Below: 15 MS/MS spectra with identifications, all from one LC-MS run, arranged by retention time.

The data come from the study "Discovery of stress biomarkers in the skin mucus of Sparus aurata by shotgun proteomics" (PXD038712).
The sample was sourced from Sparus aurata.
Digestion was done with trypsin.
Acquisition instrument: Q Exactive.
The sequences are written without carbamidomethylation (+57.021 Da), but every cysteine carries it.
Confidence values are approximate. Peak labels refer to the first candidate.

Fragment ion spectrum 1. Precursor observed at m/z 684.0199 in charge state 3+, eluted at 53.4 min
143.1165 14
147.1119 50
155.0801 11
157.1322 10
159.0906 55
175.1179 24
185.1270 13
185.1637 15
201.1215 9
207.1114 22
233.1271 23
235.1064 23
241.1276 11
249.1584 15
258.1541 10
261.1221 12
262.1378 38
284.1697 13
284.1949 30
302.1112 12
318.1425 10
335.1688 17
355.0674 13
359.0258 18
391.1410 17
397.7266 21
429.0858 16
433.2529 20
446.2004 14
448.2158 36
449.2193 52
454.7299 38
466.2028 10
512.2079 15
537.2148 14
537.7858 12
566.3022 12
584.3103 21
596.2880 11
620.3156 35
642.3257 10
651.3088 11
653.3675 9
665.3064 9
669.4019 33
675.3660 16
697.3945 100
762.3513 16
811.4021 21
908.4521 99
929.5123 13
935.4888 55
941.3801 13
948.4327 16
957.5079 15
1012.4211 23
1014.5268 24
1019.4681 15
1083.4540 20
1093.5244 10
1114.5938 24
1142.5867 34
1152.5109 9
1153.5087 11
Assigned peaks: 147.1119: y1 +K; 284.1697: y2 +H; 811.4021: y7; 908.4521: y8 +P; 454.7299: y8++; 1093.5244: y10 +GQ; 258.1541: b2 +TR; 584.3103: b6; 697.3945: b7 +L; 397.7266: b8++ +P; 957.5079: b9 +Y; 1014.5268: b10 +G; 1142.5867: b11 +Q; 241.1276: b2-NH3; 233.1271: b5-H2O++; 566.3022: b6-H2O; 669.4019: a7; 929.5123: a9; 1114.5938: a11; 318.1425: internal PYG; 446.2004: internal PYGQ; 512.2079: internal PGQND
Candidate: TRPGATLPYGQPGQNDIHK [99%]
Modifications: none | Monoisotopic mass: 2049.0392 Da | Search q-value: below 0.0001 | Measured neutral mass: 2049.038 Da
Probably mixed in: GILAADESTGTM[+15.9949]GK [z=2] - 284.1949: b3; 941.3801: y9; 1012.4211: y10; 1083.4540: y11

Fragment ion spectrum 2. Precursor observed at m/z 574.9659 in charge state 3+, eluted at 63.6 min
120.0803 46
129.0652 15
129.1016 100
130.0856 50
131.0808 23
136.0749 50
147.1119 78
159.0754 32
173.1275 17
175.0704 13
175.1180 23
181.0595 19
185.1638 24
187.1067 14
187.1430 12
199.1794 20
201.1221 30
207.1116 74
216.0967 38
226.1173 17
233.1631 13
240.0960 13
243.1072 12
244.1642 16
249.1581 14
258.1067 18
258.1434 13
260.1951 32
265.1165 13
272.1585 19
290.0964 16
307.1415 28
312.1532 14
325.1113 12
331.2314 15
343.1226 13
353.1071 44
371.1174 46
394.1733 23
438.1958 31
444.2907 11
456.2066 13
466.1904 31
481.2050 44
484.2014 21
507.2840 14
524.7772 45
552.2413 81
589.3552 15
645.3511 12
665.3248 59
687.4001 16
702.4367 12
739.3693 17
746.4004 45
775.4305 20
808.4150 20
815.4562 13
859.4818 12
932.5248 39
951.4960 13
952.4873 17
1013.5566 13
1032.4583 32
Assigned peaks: 147.1119: y1 +K; 260.1951: y2 +L; 331.2314: y3 +A; 687.4001: y6 +QEV; 815.4562: y7 +Q; 1013.5566: y9 +PT; 507.2840: y9++; 159.0754: b2 +SA; 272.1585: b3 +I; 129.1016: y1-H2O; 130.0856: y1-NH3; 131.0808: a2; 244.1642: a3; 136.0749: imm(Y)
Candidate: SAIYTSSPTQQEVALK [99%]
Modifications: none | Monoisotopic mass: 1721.8836 Da | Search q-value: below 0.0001 | Measured neutral mass: 1721.876 Da

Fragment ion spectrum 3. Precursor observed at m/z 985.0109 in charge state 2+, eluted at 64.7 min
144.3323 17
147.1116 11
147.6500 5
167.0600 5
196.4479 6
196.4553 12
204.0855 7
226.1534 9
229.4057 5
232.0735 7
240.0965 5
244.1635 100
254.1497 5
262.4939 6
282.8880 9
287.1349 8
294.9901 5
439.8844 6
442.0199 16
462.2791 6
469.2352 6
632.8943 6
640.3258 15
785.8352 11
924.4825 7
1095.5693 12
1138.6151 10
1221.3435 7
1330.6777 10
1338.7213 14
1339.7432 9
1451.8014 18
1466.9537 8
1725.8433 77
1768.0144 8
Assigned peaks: 147.1116: y1 +K; 244.1635: y2 +P; 640.3258: y6; 924.4825: y8 +QR; 1138.6151: y10 +TL; 1338.7213: y12 +SL; 1451.8014: y13 +L; 232.0735: b2 +AC; 1725.8433: b16; 226.1534: y2-H2O; 287.1349: internal TGQ
Candidate: ACTGQLSLTLQRPPSDPK [90%]
Modifications: only the fixed ones | Monoisotopic mass: 1968.0099 Da | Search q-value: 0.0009 | Measured neutral mass: 1968.007 Da

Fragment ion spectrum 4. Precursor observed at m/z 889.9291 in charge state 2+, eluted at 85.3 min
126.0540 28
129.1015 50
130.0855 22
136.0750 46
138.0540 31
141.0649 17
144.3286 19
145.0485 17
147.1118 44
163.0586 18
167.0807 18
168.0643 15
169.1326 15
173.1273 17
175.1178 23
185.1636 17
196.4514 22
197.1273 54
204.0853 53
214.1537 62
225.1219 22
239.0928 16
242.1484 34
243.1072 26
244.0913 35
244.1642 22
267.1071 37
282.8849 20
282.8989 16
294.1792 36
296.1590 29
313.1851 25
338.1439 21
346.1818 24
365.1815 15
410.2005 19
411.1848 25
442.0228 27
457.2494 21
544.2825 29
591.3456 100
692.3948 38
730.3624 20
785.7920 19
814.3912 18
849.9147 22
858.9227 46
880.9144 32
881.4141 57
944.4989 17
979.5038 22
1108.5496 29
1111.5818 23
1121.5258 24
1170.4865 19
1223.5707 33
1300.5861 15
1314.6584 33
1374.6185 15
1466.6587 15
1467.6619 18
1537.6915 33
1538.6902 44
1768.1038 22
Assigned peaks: 147.1118: y1 +K; 294.1792: y2 +F; 591.3456: y5 +PSL; 692.3948: y6 +T; 979.5038: y9 +DTA; 1108.5496: y10 +E; 1223.5707: y11 +D; 1466.6587: y13 +DQ; 1537.6915: y14 +A; 242.1484: b2 +QL; 313.1851: b3 +A; 129.1015: y1-H2O; 130.0855: y1-NH3; 225.1219: b2-NH3; 296.1590: b3-NH3; 410.2005: b4-H2O; 411.1848: b4-NH3; 1170.4865: b11-H2O; 1467.6619: b14-H2O; 214.1537: a2; 880.9144: precursor-H2O++; 881.4141: precursor-NH3++; 1538.6902: y14 isotope
Candidate: QLADQDEDTATPSLFK [99%]
Modifications: none | Monoisotopic mass: 1777.8370 Da | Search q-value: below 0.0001 | Measured neutral mass: 1777.844 Da

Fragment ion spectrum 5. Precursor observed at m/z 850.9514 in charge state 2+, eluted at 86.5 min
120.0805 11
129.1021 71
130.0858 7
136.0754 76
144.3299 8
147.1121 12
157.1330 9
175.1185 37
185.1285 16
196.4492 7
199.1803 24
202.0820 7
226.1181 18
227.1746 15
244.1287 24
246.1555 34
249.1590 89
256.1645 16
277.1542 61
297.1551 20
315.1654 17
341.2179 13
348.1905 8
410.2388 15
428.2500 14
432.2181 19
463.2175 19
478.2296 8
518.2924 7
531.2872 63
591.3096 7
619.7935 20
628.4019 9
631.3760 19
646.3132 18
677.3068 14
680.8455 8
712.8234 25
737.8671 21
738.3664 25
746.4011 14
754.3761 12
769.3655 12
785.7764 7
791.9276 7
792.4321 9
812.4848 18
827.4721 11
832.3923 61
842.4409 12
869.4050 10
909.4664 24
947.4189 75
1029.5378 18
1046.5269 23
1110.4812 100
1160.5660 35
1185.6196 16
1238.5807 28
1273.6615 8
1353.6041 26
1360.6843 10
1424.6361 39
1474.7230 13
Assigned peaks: 175.1185: y1 +R; 518.2924: y4 +TIE; 631.3760: y5 +L; 746.4011: y6 +D; 909.4664: y7 +Y; 1046.5269: y8 +H; 1160.5660: y9 +N; 1273.6615: y10 +I; 1360.6843: y11 +S; 680.8455: y11++; 1474.7230: y12 +N; 737.8671: y12++; 227.1746: b2 +LI; 341.2179: b3 +N; 428.2500: b4 +S; 792.4321: b7 +INH; 410.2388: b4-H2O; 199.1803: a2; 842.4409: precursor-NH3++; 297.1551: internal INS-H2O; 315.1654: internal INS; 136.0754: imm(Y); 738.3664: y12++ isotope
Candidate: LINSINHYDLTIER [99%]
Modifications: none | Monoisotopic mass: 1699.8893 Da | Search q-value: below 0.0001 | Measured neutral mass: 1699.888 Da
Probably mixed in: YLADKYDWDVGEAR [z=2] - 246.1555: y2; 277.1542: b2; 348.1905: b3; 432.2181: y4; 463.2175: b4; 531.2872: y5; 591.3096: b5; 646.3132: y6; 754.3761: b6; 832.3923: y7; 869.4050: b7; 947.4189: y8; 1110.4812: y9; 1238.5807: y10; 1353.6041: y11; 1424.6361: y12

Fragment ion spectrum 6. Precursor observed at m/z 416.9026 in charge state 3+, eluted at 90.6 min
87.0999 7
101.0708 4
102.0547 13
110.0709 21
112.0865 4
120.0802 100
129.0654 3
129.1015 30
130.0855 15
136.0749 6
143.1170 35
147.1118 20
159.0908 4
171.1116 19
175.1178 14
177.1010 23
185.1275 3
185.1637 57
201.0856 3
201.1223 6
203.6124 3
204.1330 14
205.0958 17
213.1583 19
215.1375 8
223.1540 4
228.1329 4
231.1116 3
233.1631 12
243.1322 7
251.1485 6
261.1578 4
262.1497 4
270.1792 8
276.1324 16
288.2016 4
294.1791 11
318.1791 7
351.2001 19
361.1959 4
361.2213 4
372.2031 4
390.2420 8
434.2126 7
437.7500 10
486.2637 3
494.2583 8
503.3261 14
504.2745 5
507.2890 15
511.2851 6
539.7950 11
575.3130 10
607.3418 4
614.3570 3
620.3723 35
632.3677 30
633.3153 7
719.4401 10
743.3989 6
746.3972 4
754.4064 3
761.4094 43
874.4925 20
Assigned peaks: 147.1118: y1 +K; 390.2420: y3 +SR; 503.3261: y4 +L; 632.3677: y5 +E; 761.4094: y6 +E; 874.4925: y7 +L; 437.7500: y7++; 511.2851: y8++ +F; 539.7950: y9++ +G; 575.3130: y10++ +A; 171.1116: b2 +VA; 228.1329: b3 +G; 129.1015: y1-H2O; 130.0855: y1-NH3; 614.3570: y5-H2O; 743.3989: y6-H2O; 372.2031: y6-H2O++; 143.1170: a2; 101.0708: internal AG-CO; 129.0654: internal AG; 177.1010: internal GF-CO; 201.1223: internal LS; 205.0958: internal GF; 215.1375: internal LE-CO; 233.1631: internal FL-CO; 243.1322: internal LE; 261.1578: internal FL; 276.1324: internal AGF; 318.1791: internal GFL; 486.2637: internal ELSR; 102.0547: imm(E); 112.0865: imm(R-NH3); 120.0802: imm(F)
Candidate: VAGFLEELSRK [99%]
Modifications: none | Monoisotopic mass: 1247.6874 Da | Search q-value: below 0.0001 | Measured neutral mass: 1247.686 Da
Probably mixed in: IVIGVFGK [z=2] - 204.1330: y2; 213.1583: b2; 351.2001: y3; 507.2890: y5; 620.3723: y6; 719.4401: y7

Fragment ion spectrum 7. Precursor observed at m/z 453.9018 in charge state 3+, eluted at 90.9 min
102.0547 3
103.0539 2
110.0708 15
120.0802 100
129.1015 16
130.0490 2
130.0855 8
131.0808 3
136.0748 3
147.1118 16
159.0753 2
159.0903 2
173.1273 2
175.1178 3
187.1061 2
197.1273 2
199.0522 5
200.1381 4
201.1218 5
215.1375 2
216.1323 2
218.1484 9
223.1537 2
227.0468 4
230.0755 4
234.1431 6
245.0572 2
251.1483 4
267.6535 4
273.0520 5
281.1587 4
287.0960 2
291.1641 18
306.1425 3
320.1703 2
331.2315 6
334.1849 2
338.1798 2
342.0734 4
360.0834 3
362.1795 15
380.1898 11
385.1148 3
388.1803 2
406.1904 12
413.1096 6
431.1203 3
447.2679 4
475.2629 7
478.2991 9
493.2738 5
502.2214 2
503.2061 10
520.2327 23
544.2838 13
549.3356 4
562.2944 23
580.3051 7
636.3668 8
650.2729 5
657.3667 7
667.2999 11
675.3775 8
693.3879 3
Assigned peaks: 147.1118: y1 +K; 234.1431: y2 +S; 291.1641: y3 +G; 406.1904: y4 +D; 520.2327: y5 +N; 667.2999: y6 +F; 380.1898: b3 +ELH; 493.2738: b4 +I; 580.3051: b5 +S; 693.3879: b6 +L; 129.1015: y1-H2O; 130.0855: y1-NH3; 216.1323: y2-H2O; 388.1803: y4-H2O; 502.2214: y5-H2O; 503.2061: y5-NH3; 650.2729: y6-NH3; 362.1795: b3-H2O; 475.2629: b4-H2O; 562.2944: b5-H2O; 675.3775: b6-H2O; 102.0547: a1; 215.1375: a2; 173.1273: internal IS-CO; 201.1218: internal IS; 223.1537: internal LH-CO; 230.0755: internal ND; 251.1483: internal LH; 287.0960: internal NDG; 320.1703: internal HIS-H2O; 338.1798: internal HIS; 110.0708: imm(H); 120.0802: imm(F)
Candidate: ELHISLFNDGSK [99%]
Modifications: none | Monoisotopic mass: 1358.6830 Da | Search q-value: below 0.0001 | Measured neutral mass: 1358.684 Da

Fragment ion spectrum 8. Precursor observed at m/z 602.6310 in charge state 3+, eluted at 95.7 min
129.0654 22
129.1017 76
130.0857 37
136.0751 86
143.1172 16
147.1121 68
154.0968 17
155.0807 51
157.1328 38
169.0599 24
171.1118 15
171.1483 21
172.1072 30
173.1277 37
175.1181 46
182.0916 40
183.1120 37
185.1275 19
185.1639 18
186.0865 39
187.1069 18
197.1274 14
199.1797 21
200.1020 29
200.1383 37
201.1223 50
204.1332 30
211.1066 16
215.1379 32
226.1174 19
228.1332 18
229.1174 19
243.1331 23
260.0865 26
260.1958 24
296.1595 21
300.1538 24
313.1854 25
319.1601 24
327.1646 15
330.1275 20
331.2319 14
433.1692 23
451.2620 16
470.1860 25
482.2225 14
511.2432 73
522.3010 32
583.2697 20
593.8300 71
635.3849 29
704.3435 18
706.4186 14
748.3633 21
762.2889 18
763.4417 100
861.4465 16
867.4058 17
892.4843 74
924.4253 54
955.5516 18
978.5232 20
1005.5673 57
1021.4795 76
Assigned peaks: 147.1121: y1 +K; 260.1958: y2 +L; 331.2319: y3 +A; 704.3435: y6 +DEE; 867.4058: y7 +Y; 924.4253: y8 +G; 1021.4795: y9 +P; 511.2432: y9++; 229.1174: b2 +EV; 129.1017: y1-H2O; 130.0857: y1-NH3; 211.1066: b2-H2O; 470.1860: b5-H2O; 583.2697: b6-H2O; 201.1223: a2; 226.1174: internal APG; 260.0865: internal SDG; 330.1275: internal EEA; 433.1692: internal PGYD; 136.0751: imm(Y)
Candidate: EVSDGIIAPGYDEEALK [99%]
Modifications: none | Monoisotopic mass: 1804.8731 Da | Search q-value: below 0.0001 | Measured neutral mass: 1804.871 Da
Probably mixed in: QALEGALALYR [z=2] - 175.1181: y1; 200.1020: b2; 313.1854: b3; 451.2620: y3; 522.3010: y4; 635.3849: y5; 706.4186: y6; 763.4417: y7; 892.4843: y8; 1005.5673: y9

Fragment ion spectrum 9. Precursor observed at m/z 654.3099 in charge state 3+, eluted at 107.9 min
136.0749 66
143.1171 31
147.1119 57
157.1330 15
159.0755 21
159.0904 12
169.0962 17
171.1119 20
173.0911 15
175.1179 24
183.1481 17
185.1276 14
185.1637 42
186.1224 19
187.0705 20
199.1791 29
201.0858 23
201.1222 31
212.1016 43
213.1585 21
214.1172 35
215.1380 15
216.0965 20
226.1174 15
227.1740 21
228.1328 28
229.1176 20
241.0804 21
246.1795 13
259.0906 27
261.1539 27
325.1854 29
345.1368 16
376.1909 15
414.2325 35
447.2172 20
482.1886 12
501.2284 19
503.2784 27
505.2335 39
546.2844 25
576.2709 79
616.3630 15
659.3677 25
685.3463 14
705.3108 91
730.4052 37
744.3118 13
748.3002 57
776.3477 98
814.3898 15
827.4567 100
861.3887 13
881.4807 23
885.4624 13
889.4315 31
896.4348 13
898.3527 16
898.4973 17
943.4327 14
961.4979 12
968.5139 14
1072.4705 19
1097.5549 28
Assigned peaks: 175.1179: y1 +R; 376.1909: y3 +NS; 505.2335: y4 +E; 576.2709: y5 +A; 705.3108: y6 +E; 776.3477: y7 +A; 889.4315: y8 +L; 228.1328: b2 +VQ; 685.3463: b6; 814.3898: b7 +E; 943.4327: b8 +E; 1072.4705: b9 +E; 501.2284: y9-NH3++; 345.1368: internal TQD
Candidate: VQTQDLEEELAEAENSR [99%]
Modifications: none | Monoisotopic mass: 1959.9021 Da | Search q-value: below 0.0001 | Measured neutral mass: 1959.908 Da

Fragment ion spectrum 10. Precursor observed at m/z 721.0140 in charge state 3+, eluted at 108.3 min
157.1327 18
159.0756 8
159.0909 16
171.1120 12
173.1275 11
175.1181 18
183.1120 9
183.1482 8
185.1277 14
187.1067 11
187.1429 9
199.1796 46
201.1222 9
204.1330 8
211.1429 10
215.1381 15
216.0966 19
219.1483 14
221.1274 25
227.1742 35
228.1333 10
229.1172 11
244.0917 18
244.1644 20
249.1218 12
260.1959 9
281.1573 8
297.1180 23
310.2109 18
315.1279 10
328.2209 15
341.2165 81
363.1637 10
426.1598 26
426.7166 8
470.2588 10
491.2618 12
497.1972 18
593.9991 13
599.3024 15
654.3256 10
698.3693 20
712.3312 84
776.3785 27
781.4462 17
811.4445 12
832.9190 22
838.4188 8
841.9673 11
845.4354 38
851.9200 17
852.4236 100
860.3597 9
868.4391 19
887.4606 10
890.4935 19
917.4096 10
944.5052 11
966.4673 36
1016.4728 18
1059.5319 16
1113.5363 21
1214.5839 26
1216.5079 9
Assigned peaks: 175.1181: y1 +R; 281.1573: y4++ +ETR; 712.3312: y11++; 776.3785: y12++ +K; 832.9190: y13++ +L; 868.4391: y14++ +A; 297.1180: b3 +[-17.0265]-QAN; 426.1598: b4 +E; 497.1972: b5 +A; 1059.5319: b10-H2O; 654.3256: b12-H2O++; 315.1279: internal ANE
Candidate: [-17.0265]-QANEALKPLETFCDETRR [90%]
Modifications: cyclisation to pyroglutamate on the N-terminus | Monoisotopic mass: 2160.0270 Da | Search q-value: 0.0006 | Measured neutral mass: 2160.020 Da
Probably mixed in: ALESGQCGGAGLDVFVEEPPK [z=3] - 185.1277: b2; 244.1644: y2; 341.2165: y3; 470.2588: y4; 599.3024: y5; 698.3693: y6; 845.4354: y7; 944.5052: y8

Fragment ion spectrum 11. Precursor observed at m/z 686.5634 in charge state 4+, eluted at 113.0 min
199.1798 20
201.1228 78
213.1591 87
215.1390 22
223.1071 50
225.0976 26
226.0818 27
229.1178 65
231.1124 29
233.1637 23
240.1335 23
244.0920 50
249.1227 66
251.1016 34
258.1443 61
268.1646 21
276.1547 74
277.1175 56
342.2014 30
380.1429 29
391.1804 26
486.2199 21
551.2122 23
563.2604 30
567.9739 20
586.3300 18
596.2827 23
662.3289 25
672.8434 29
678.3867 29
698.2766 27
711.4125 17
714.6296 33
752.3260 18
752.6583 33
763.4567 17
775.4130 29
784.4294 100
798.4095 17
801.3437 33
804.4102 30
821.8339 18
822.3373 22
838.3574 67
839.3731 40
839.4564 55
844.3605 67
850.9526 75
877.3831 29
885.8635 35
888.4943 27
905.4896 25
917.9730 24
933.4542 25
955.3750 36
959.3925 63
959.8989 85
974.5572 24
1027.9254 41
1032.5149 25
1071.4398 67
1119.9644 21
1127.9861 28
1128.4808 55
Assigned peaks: 276.1547: y2 +EK; 391.1804: y3 +D; 551.2122: y4 +C; 698.2766: y5 +F; 955.3750: y7 +EQ; 821.8339: y13++; 885.8635: y14++ +Q; 959.3925: y15++ +F; 1027.9254: y16++ +H; 1071.4398: y17++ +S; 714.6296: y17+++; 1127.9861: y18++ +L; 752.3260: y18+++; 801.3437: y19+++ +F; 844.3605: y20+++ +E; 877.3831: y21+++ +V; 213.1591: b2 +LV; 342.2014: b3 +E; 258.1443: y2-H2O; 752.6583: y18+++ isotope; 822.3373: y13++ isotope; 959.8989: y15++ isotope; 1128.4808: y18++ isotope
Candidate: LVEFLSHFQTDRAEDEQFCDEK [99%]
Modifications: only the fixed ones | Monoisotopic mass: 2742.2232 Da | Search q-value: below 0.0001 | Measured neutral mass: 2742.224 Da

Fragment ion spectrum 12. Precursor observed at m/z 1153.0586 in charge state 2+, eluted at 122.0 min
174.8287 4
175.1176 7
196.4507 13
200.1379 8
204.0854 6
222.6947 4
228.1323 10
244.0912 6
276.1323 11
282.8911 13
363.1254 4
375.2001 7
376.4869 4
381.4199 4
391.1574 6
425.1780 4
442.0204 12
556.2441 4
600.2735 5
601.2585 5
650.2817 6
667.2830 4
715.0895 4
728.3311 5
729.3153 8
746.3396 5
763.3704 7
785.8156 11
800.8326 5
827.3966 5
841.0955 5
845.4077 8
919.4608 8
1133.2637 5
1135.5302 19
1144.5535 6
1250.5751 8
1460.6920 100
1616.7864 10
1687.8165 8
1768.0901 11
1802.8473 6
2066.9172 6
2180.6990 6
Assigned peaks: 175.1176: y1 +R; 650.2817: y5; 763.3704: y6 +L; 919.4608: y8 +GV; 1135.5302: y10 +SE; 1460.6920: y13 +PLD; 1616.7864: y15 +GV; 1687.8165: y16 +A; 1802.8473: y17 +D; 228.1323: b2 +QV; 375.2001: b3 +F; 746.3396: b7; 845.4077: b8 +V; 600.2735: b5-H2O; 601.2585: b5-NH3; 728.3311: b7-H2O; 729.3153: b7-NH3; 827.3966: b8-H2O; 200.1379: a2; 244.0912: internal QD; 276.1323: internal FQ; 391.1574: internal FQD
Candidate: QVFQDAGVPLDSEGVLCSEVR [99%]
Modifications: only the fixed ones | Monoisotopic mass: 2304.1056 Da | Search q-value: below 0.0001 | Measured neutral mass: 2304.103 Da

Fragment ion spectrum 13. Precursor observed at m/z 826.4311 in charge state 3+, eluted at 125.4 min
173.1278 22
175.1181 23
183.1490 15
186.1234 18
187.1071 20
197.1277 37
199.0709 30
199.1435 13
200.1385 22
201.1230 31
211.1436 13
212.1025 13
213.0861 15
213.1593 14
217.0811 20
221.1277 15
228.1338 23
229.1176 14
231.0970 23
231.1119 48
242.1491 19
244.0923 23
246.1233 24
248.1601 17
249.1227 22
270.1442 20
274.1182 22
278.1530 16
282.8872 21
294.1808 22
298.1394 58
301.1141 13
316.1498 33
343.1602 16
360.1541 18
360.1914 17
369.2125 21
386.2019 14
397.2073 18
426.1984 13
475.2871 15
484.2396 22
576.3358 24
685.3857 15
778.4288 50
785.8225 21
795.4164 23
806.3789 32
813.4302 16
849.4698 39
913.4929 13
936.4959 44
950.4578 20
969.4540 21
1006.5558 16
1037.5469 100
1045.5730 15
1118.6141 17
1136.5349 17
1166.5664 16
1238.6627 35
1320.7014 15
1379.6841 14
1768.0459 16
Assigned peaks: 248.1601: y2 +TK; 475.2871: y4 +QV; 576.3358: y5 +T; 778.4288: y7 +TT; 849.4698: y8 +A; 936.4959: y9 +S; 1037.5469: y10 +T; 1379.6841: y13 +ENV; 217.0811: b2 +ES; 316.1498: b3 +V; 813.4302: b8; 1118.6141: y11-H2O; 199.0709: b2-H2O; 298.1394: b3-H2O; 397.2073: b4-H2O; 484.2396: b5-H2O; 795.4164: b8-H2O; 343.1602: internal ENV
Candidate: ESVVSPLTITAENVTSATTTQVTK [90%]
Modifications: none | Monoisotopic mass: 2476.2908 Da | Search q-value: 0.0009 | Measured neutral mass: 2476.271 Da

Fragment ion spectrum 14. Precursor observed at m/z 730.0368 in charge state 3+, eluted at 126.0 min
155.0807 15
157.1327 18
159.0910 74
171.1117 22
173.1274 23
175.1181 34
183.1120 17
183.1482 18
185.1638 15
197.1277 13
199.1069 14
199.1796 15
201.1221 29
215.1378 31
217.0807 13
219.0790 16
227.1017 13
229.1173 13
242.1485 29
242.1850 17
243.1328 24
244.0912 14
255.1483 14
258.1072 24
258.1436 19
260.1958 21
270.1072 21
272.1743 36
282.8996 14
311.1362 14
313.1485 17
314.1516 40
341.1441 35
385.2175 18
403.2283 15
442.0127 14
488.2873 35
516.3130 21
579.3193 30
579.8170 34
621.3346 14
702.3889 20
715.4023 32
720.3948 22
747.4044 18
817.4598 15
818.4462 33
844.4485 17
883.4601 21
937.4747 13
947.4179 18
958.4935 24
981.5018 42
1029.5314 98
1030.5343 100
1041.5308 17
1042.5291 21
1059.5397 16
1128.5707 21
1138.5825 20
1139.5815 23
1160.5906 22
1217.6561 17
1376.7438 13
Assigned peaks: 403.2283: y3 +QQK; 516.3130: y4 +L; 715.4023: y6 +AQ; 844.4485: y7 +E; 958.4935: y8 +N; 1059.5397: y9 +T; 1160.5906: y10 +T; 217.0807: b2 +ES; 258.1436: y2-NH3; 385.2175: y3-H2O; 1041.5308: y9-H2O; 270.1072: b3-H2O; 341.1441: b4-H2O; 159.0910: imm(W); 1042.5291: y9-H2O isotope
Candidate: ESAALQEWLTTNEAQLQQK [90%]
Modifications: none | Monoisotopic mass: 2187.0808 Da | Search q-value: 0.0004 | Measured neutral mass: 2187.089 Da

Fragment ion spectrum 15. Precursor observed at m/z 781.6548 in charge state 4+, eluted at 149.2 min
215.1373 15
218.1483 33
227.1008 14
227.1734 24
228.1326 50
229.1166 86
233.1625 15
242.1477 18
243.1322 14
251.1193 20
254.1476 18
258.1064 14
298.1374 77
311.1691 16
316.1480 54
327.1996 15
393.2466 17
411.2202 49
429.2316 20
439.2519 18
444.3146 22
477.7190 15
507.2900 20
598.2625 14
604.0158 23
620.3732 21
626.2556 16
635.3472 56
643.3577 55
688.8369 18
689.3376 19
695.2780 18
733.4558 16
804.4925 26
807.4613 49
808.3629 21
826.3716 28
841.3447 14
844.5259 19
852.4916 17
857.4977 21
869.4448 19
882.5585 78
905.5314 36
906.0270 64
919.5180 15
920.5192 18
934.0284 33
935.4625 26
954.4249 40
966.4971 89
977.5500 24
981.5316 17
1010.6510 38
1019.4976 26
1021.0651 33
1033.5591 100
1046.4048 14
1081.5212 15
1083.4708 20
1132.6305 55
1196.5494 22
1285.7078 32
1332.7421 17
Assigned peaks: 218.1483: y2 +AK; 444.3146: y4 +LL; 882.5585: y8; 1010.6510: y9 +K; 807.4613: y14++; 604.0158: y16+++ +PV; 934.0284: y17++ +G; 977.5500: y18++ +S; 1021.0651: y19++ +S; 229.1166: b2 +LD; 626.2556: b5 +MEH; 826.3716: b7 +SL; 954.4249: b8 +Q; 477.7190: b8++; 1083.4708: b9 +E; 695.2780: b6-H2O; 808.3629: b7-H2O; 598.2625: a5; 254.1476: internal GPV; 311.1691: internal PVN; 439.2519: internal PLLD
Candidate: LDMEHSLQESSGPVNQDFVKPLLDLLAK [90%]
Modifications: none | Monoisotopic mass: 3122.5958 Da | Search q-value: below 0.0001 | Measured neutral mass: 3122.590 Da